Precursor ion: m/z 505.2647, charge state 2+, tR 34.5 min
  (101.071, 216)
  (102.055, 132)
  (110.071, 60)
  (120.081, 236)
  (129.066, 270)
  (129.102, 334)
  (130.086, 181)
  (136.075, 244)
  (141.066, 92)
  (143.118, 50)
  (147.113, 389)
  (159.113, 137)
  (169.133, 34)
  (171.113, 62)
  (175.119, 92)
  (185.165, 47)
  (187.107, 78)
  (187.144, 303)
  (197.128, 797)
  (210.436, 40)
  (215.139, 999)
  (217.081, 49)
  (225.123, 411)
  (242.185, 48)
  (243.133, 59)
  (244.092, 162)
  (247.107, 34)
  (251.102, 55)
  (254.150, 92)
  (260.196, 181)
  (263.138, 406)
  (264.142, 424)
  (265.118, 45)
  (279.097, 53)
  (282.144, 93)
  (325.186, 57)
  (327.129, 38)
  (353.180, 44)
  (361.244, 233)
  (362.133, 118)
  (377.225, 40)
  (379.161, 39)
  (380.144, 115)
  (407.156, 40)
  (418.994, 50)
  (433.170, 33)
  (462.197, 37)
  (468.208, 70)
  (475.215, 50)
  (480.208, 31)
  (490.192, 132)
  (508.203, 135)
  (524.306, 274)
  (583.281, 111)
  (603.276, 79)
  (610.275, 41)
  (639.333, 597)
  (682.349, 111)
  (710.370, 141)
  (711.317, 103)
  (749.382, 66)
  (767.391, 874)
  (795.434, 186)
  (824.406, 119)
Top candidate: ELGADYTIK 0.99
Modifications: none
Elemental formula: C45H72N10O16
Calculated mass: 1008.5128 Da
Precursor mass error: +2.0 ppm
Bond coverage: 7 of 8
Protein: Sorbitol dehydrogenase (LOC116290256, A0A6P8HKA1)
Neutral mass: 1008.515 Da
Fragment ions:
- y1, 147.113
- y2, 260.196
- y3, 361.244
- y4, 524.306
- y5, 639.333
- y6, 710.370
- y7, 767.391
- b2, 243.133
- y1-18, 129.102
- y1-17, 130.086
- y2-18, 242.185
- y7-18, 749.382
- b2-18, 225.123
- b3-18, 282.144
- b4-18, 353.180
- b5-18, 468.208
- a1, 102.055
- a2, 215.139
- internal GA-28, 101.071
- internal GA, 129.066
- internal LG-28, 143.118
- internal LG, 171.113
- internal GAD, 244.092
- internal YT-18, 247.107
- internal DY-28, 251.102
- internal YT, 265.118
- internal DY, 279.097
- internal DYT-18, 362.133
- internal DYT, 380.144
- internal GADY, 407.156
- Y immonium, 136.075

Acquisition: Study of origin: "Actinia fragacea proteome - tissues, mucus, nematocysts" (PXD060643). This sample is of Actinia fragacea origin. Sample details: material: nematocysts; extract: SDT buffer protein extract, trypsin digest. Digestion of the proteins employed trypsin. For these measurements the instrument was Q Exactive HF.